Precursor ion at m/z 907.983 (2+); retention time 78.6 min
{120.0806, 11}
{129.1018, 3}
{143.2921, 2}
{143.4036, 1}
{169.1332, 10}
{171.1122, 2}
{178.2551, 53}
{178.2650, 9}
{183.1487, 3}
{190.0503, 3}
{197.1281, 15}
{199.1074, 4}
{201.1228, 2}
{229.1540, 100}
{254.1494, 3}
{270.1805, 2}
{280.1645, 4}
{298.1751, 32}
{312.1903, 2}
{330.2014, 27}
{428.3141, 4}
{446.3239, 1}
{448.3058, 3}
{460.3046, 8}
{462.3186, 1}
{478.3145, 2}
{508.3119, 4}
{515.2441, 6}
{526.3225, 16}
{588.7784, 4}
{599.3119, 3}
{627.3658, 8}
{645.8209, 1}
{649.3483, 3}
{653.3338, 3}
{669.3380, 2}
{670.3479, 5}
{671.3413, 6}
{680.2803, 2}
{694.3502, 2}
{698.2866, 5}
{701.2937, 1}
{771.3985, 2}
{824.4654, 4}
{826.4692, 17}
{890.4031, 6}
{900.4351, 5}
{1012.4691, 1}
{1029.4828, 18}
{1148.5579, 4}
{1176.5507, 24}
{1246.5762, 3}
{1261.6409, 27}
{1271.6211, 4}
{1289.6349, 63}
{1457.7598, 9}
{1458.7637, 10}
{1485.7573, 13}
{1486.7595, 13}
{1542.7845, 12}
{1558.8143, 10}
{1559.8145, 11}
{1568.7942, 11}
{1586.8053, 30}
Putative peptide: ERAELATEEFLPVTPI
Reliability: confident, 99%
Alternatives: none in contention
Mods: none
Theoretical neutral mass: 1813.9462 Da
Explained intensity: 74%
From protein: 26S proteasome non-ATPase regulatory subunit 2 (PSMD2, Q13200)
Position in protein: 878-893
Neutral mass: 1813.951 Da
Peak annotations: Imm-F at 120.0806; internal PV-28 at 169.1332; internal TP-28 at 171.1122; internal PV at 197.1281; internal TP at 199.1074; internal VT at 201.1228; y_2 at 229.1540; internal PVT-18 at 280.1645; internal PVT at 298.1751; y_3-18 at 312.1903; y_3 at 330.2014; y_5-18 at 508.3119; b_9^2+ at 515.2441; y_5 at 526.3225; b_10^2+ at 588.7784; b_5 at 599.3119; b_6 at 670.3479; b_7 at 771.3985; b_8 at 900.4351; b_9 at 1029.4828; a_10 at 1148.5579; b_10 at 1176.5507; a_11 at 1261.6409; b_11-18 at 1271.6211; b_11 at 1289.6349; a_13 at 1457.7598; y_13 at 1458.7637; b_13 at 1485.7573; b_13 isotope at 1486.7595; a_14 at 1558.8143; a_14 isotope at 1559.8145; b_14-18 at 1568.7942; b_14 at 1586.8053

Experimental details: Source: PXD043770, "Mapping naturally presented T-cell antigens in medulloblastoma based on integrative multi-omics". Organism: Homo sapiens. Recorded for this sample: material: brain tumor tissue; clinical group: medulloblastoma; extract: HLA class II immunoprecipitation (Tü39 and L243). The workflow contained no protease digestion step. Mass spectrometer: Orbitrap Fusion Lumos. Fragmentation method: HCD.